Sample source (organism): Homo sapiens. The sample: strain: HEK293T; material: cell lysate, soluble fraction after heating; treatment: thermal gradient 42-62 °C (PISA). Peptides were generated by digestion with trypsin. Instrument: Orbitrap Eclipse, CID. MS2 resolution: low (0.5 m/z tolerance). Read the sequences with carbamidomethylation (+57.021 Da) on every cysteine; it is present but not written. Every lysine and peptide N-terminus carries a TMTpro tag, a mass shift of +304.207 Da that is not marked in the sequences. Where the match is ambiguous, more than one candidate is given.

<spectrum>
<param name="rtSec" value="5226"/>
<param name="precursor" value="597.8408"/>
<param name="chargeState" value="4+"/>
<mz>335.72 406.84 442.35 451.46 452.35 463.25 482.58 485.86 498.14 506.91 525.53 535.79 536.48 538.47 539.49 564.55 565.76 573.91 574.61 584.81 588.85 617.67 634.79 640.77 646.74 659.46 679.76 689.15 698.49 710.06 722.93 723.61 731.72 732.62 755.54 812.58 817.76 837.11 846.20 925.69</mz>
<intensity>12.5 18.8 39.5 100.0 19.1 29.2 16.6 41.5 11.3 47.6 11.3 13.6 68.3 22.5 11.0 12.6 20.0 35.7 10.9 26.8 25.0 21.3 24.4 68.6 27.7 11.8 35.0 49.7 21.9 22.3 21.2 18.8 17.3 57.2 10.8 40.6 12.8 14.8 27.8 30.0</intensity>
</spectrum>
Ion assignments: 451.46 -> y(1)+ +K; 442.35 -> y(2)++ +K; 485.86 -> y(3)++ +S; 536.48 -> y(4)++ +T; 689.15 -> y(6)++ +W(kyn)D; 732.62 -> y(7)++ +S; 817.76 -> y(9)++ +GL; 846.20 -> y(10)++ +G; 646.74 -> y(12)+++ +FV; 698.49 -> b(3)+ +M(ox)FV; 755.54 -> b(4)+ +G; 812.58 -> b(5)+ +G; 925.69 -> b(6)+ +L; 506.91 -> b(7)++ +S; 659.46 -> b(9)++ +W(kyn)D; 710.06 -> b(10)++ +T
What it could be:
1. M(ox)FVGGLSW(kyn)DTSKK (prob. 0.85)
Calculated monoisotopic mass: 2387.3341 Da | Error: +0.0 ppm | Intensity explained: 54% | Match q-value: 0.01 | From protein: Heterogeneous nuclear ribonucleoprotein A/B (HNRNPAB, Q99729) | Protein positions: 71-83 | Species: Homo sapiens | Precursor neutral mass: 2387.334 Da | Residues the ladder does not order: F2-V3, W8-D9